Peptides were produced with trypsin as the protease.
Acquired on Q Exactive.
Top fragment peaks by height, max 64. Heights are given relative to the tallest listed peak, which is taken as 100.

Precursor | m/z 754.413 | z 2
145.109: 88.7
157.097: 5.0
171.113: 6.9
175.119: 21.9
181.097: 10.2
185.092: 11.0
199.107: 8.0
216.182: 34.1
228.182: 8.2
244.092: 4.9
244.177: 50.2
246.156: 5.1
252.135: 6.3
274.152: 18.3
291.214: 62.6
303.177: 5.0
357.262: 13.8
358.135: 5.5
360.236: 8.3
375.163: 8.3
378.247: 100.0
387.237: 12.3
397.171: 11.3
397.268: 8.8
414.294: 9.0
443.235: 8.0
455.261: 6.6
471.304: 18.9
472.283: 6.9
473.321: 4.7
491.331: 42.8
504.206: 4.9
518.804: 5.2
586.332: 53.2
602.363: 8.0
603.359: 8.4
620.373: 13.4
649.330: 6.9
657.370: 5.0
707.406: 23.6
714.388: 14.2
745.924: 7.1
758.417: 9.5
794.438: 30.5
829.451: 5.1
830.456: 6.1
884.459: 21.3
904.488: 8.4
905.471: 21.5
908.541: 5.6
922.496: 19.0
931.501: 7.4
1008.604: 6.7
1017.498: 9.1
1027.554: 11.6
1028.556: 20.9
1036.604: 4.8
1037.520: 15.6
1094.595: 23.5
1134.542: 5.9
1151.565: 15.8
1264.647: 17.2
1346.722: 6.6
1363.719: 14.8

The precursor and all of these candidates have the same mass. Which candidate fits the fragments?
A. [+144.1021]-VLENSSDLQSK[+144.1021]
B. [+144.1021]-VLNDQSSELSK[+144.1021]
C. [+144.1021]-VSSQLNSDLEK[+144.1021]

Option B: [+144.1021]-VLNDQSSELSK[+144.1021]. Tally of matched b and y ions: 6 for A, 16 for B and 3 for C.

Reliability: firm
Matched peaks: cleaved tag = 145.109 | a1 = 216.182 | internal DQ = 244.092 | b1 = 244.177 | y1 = 291.214 | b2 = 357.262 | internal NDQ = 358.135 | y2-H2O = 360.236 | y2 = 378.247 | b3 = 471.304 | y3-H2O = 473.321 | y3 = 491.331 | b4 = 586.332 | y4-H2O = 602.363 | y4 = 620.373 | y5 = 707.406 | b5 = 714.388 | y6 = 794.438 | y7-H2O = 904.488 | y7-NH3 = 905.471 | y7 = 922.496 | b8 = 1017.498 | y8 = 1037.520 | y9-NH3 = 1134.542 | y9 = 1151.565 | y10 = 1264.647